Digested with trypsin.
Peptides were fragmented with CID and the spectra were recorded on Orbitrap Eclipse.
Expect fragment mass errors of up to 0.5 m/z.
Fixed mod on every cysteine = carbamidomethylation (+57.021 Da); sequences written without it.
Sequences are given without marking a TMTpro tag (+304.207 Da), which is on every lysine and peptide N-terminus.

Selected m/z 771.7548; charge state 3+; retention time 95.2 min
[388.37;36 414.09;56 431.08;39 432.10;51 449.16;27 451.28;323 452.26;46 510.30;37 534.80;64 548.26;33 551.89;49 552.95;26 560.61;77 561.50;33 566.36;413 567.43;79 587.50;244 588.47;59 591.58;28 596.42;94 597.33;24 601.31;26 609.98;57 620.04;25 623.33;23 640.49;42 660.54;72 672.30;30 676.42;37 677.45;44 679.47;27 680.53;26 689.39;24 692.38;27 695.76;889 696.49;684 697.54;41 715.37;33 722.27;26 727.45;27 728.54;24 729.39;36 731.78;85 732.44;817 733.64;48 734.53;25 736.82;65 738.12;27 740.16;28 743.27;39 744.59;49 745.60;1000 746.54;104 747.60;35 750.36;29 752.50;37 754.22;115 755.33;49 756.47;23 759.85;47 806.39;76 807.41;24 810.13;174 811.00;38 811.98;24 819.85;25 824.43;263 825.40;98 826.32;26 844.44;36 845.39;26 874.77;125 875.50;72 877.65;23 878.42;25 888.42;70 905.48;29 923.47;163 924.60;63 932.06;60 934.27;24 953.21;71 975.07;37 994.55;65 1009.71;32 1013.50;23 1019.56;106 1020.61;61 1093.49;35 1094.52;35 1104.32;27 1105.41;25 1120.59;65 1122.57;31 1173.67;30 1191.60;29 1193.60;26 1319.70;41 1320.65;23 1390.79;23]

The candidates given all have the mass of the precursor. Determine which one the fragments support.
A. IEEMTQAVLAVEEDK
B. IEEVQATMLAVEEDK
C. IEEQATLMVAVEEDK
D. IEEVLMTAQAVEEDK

Which one? D, IEEVLMTAQAVEEDK. Matched b and y ion counts: 12 for A, 11 for B, 13 for C and 18 for D.

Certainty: confident, 99%
Fragment annotation:
- 451.28: y1
- 452.26: y1 iso1
- 566.36: y2
- 567.43: y2 iso1
- 587.50: b8-H2O^2
- 596.42: b8^2
- 676.42: b3
- 695.76: b10^2
- 745.60: b11^2
- 806.39: y4-H2O
- 810.13: b12^2
- 824.43: y4
- 825.40: y4 iso1
- 874.77: b13^2
- 888.42: b5
- 905.48: y5-H2O
- 923.47: y5
- 924.60: y5 iso1
- 994.55: y6
- 1019.56: b6
- 1020.61: b6 iso1
- 1120.59: b7
- 1122.57: y7
- 1191.60: b8
- 1193.60: y8
- 1319.70: b9
- 1320.65: b9 iso1
- 1390.79: b10